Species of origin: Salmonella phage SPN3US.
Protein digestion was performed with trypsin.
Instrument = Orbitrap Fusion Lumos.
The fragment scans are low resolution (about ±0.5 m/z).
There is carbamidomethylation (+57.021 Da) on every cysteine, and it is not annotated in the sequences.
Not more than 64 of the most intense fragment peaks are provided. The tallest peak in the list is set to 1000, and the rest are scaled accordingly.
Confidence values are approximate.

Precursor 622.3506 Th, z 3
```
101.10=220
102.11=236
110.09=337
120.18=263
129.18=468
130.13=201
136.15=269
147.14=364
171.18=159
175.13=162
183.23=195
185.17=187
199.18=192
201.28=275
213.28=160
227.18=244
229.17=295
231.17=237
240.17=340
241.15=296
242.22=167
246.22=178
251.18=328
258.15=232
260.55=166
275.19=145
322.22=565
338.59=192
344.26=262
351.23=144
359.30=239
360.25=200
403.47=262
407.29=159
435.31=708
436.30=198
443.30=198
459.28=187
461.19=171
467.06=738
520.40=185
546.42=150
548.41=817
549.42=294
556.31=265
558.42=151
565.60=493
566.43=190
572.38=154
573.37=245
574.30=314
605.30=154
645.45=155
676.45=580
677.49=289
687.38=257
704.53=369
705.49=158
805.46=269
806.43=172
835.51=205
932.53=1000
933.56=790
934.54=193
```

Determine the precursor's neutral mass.
Neutral mass: 1864.030 Da; formula: (m/z − 1.00728) × 3.

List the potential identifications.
{"LHALLQEQPMMTILVK": 0.99}

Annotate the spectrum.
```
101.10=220 none
102.11=236 none
110.09=337 H immonium
120.18=263 none
129.18=468 y1-H2O
130.13=201 none
136.15=269 none
147.14=364 y1
171.18=159 none
175.13=162 none
183.23=195 none
185.17=187 none
199.18=192 none
201.28=275 none
213.28=160 none
227.18=244 none
229.17=295 y2-NH3
231.17=237 none
240.17=340 none
241.15=296 none
242.22=167 none
246.22=178 y2
251.18=328 b2
258.15=232 none
260.55=166 none
275.19=145 none
322.22=565 b3
338.59=192 none
344.26=262 none
351.23=144 none
359.30=239 y3
360.25=200 none
403.47=262 b7²⁺
407.29=159 a4
435.31=708 b4
436.30=198 b4 M+1
443.30=198 none
459.28=187 none
461.19=171 none
467.06=738 y8²⁺
520.40=185 a5
546.42=150 none
548.41=817 b5
549.42=294 b5 M+1
556.31=265 none
558.42=151 none
565.60=493 none
566.43=190 none
572.38=154 b10-H2O²⁺
573.37=245 y5
574.30=314 none
605.30=154 none
645.45=155 none
676.45=580 b6
677.49=289 b6 M+1
687.38=257 none
704.53=369 y6
705.49=158 y6 M+1
805.46=269 b7
806.43=172 b7 M+1
835.51=205 y7
932.53=1000 y8
933.56=790 none
934.54=193 none
```

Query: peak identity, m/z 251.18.
The ion observed at m/z 251.18 is b2. It represents the first 2 residues (LH), charge 1+.

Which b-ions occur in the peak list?
b2, b3, b4, b5, b6 and b7.

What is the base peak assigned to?
m/z 932.53 = y8; the last 8 residues (PMMTILVK), charge 1+.